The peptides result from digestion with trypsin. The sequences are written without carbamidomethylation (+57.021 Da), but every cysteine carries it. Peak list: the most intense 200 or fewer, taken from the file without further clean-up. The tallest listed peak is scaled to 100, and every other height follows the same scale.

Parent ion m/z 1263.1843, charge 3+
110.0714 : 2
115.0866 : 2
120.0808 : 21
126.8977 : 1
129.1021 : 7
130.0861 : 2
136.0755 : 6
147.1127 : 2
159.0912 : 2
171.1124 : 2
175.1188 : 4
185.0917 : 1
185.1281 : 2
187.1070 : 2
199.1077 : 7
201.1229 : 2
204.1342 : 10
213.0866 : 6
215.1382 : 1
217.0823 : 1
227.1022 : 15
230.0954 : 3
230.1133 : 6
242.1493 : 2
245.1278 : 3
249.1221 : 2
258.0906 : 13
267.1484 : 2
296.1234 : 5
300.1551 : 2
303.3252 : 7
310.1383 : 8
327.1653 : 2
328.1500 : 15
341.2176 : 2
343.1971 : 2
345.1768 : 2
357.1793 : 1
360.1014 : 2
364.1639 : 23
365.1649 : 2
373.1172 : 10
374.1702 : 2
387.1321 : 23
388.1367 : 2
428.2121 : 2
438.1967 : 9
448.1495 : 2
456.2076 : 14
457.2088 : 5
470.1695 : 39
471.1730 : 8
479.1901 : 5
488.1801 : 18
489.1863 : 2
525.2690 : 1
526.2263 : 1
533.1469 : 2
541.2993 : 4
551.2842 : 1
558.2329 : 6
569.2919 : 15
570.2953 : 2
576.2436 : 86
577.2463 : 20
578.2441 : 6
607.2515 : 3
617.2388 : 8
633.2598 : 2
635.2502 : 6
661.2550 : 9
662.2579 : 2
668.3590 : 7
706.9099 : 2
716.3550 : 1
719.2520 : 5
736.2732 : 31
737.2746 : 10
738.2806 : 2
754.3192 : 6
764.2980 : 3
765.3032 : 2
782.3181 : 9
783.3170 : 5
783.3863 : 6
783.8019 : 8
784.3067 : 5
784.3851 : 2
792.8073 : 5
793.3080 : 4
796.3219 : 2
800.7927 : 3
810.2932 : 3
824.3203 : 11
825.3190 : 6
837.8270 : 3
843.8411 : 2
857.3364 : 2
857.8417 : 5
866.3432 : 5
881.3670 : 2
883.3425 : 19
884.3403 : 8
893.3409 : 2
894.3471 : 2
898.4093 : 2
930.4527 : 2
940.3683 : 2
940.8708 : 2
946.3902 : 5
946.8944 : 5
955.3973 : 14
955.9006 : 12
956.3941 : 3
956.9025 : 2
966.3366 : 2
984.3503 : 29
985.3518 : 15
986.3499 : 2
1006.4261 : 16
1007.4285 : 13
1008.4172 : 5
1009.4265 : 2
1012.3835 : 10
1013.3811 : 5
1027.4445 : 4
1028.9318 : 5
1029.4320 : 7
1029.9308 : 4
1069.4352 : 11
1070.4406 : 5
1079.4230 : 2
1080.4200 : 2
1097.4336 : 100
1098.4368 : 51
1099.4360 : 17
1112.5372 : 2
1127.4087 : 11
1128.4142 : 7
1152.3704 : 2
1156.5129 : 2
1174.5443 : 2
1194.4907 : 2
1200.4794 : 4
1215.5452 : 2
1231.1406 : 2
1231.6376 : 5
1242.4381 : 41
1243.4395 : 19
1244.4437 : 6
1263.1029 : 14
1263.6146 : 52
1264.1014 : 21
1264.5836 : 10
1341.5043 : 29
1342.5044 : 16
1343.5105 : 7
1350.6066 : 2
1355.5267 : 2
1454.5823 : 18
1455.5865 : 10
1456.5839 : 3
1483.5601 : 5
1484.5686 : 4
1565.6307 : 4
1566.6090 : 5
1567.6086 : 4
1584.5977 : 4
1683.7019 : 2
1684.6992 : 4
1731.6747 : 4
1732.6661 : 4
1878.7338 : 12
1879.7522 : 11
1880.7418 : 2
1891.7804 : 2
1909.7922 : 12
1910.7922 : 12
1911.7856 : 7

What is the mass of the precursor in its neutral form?
With 1.00728 as the proton mass, (m/z − 1.00728) × 3 = 3786.531 Da.

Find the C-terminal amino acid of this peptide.
Lysine, K.

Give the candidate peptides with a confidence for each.
DTYSGHYCIPCETFFPETQLVDDEFCPDCGK
How sure: confident, 99%

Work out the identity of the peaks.
Imm-H at 110.07; Imm-F at 120.08; y1-18 at 129.10; y1-17 at 130.09; Imm-Y at 136.08; y1 at 147.11; int(PD-28) at 185.09; y2-17 at 187.11; int(PE-28) at 199.11; y2 at 204.13; int(PD) at 213.09; b2 at 217.08; int(PE) at 227.10; int(PC-28) at 230.10; int(TQ) at 230.11; int(QL) at 242.15; int(FP) at 245.13; int(TF) at 249.12; int(PC) at 258.09; int(PET-18) at 310.14; int(PET) at 328.15; int(QLV) at 341.22; int(TQL) at 343.20; int(DDE) at 360.10; y3 at 364.16; y3 13C at 365.16; int(CPD) at 373.12; int(FPE) at 374.17; int(PCE) at 387.13; int(PCE) 13C at 388.14; int(PETQ) at 456.21; int(PETQ) 13C at 457.21; y4 at 479.19; int(PCET) at 488.18; int(PCET) 13C at 489.19; int(CPDC) at 533.15; y5-18 at 558.23; int(PETQL) at 569.29; int(PETQL) 13C at 570.30; y5 at 576.24; y5 13C at 577.25; y5 13C2 at 578.24; a6 at 633.26; int(PCETF) at 635.25; b6 at 661.26; b6 13C at 662.26; int(PETQLV) at 668.36; y6-17 at 719.25; y6 at 736.27; y6 13C at 737.27; y6 13C2 at 738.28; int(PCETFF) at 782.32; int(PCETFF) 13C at 783.32; b13-18^2 at 783.80; b13-18^2 13C at 784.31; b13^2 at 792.81; b13^2 13C at 793.31; a7 at 796.32; b7 at 824.32; b7 13C at 825.32; b14-18^2 at 857.34; b14^2 at 866.34; y7 at 883.34; y7 13C at 884.34; y16-18^2 at 946.39; y16-18^2 13C at 946.89; y16^2 at 955.40; y16^2 13C at 955.90; y16^2 13C2 at 956.39; y16^2 13C3 at 956.90; b8-18 at 966.34; b8 at 984.35; b8 13C at 985.35; b8 13C2 at 986.35; y8 at 1012.38; y8 13C at 1013.38; y17^2 at 1028.93; y17^2 13C at 1029.43; y17^2 13C2 at 1029.93; a9 at 1069.44; a9 13C at 1070.44; b9-18 at 1079.42; b9-18 13C at 1080.42; b9 at 1097.43; b9 13C at 1098.44; b9 13C2 at 1099.44; y9 at 1127.41; y9 13C at 1128.41; b10 at 1194.49; y10 at 1242.44; y10 13C at 1243.44; y10 13C2 at 1244.44; y11 at 1341.50; y11 13C at 1342.50; y11 13C2 at 1343.51; y12 at 1454.58; y12 13C at 1455.59; y12 13C2 at 1456.58; b12 at 1483.56; b12 13C at 1484.57; y13-17 at 1565.63; b13-18 at 1566.61; b13-18 13C at 1567.61; b13 at 1584.60; y14 at 1683.70; y14 13C at 1684.70; b14 at 1731.67; b14 13C at 1732.67; b15 at 1878.73; b15 13C at 1879.75; b15 13C2 at 1880.74; y16-18 at 1891.78; y16 at 1909.79; y16 13C at 1910.79; y16 13C2 at 1911.79

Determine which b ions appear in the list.
b2, b6, b7, b8, b9, b10, b12, b13, b14 and b15.

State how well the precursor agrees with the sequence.
The error is +1.4 ppm, given a calculated m/z of 1263.1826.

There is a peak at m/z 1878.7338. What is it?
m/z 1878.7338 = b15; the first 15 residues (DTYSGHYCIPCETFF), charge 1+.

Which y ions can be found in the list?
y1, y2, y3, y4, y5, y6, y7, y8, y9, y10, y11, y12, y14, y16 and y17.